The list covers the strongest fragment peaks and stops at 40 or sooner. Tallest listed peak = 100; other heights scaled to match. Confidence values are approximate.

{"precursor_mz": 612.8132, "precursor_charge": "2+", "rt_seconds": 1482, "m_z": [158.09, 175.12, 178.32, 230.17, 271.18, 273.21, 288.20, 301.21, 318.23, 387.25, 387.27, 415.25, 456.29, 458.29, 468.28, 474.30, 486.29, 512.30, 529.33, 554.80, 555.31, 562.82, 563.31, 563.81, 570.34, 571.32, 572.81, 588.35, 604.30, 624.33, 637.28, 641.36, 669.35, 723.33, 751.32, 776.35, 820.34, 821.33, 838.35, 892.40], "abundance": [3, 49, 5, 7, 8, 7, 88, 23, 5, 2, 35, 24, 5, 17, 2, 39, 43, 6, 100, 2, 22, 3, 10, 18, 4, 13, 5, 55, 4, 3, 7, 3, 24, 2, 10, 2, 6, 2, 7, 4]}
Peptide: (+229.16)-ANAC(+47.98)NSVIR
Match confidence: 90%
Calculated monoisotopic mass: 1223.6131 Da; Explained intensity: 69%; From protein: Sarcoplasmic/endoplasmic reticulum calcium ATPase 1 (Atp2a1, Q8R429); Location: 468-476
Explained peaks:
288.20	y2
588.35	y5
175.12	y1
486.29	b3
474.30	y4
387.27	y3
415.25	b2
301.21	b1
458.29	a3
571.32	y5-NH3
751.32	b5
271.18	y2-NH3
230.17	tag ion
838.35	b6
273.21	a1
637.28	b4
820.34	b6-H2O
456.29	y4-H2O
570.34	y5-H2O
604.30	precursor-NH3++
158.09	y1-NH3
723.33	a5
821.33	b6-NH3
468.28	b3-H2O
387.25	a2

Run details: Sample origin: Mus musculus. Experimental condition: strain: C57BL/6J; material: quadriceps muscle; extract: TiO2 phosphopeptide enrichment (acetyl-lysine flow-through); sex: female; mixed groups: young, aged, aged + Corylin, pooled reference. Enzyme: trypsin. Mass spectrometer used: Orbitrap Fusion Lumos.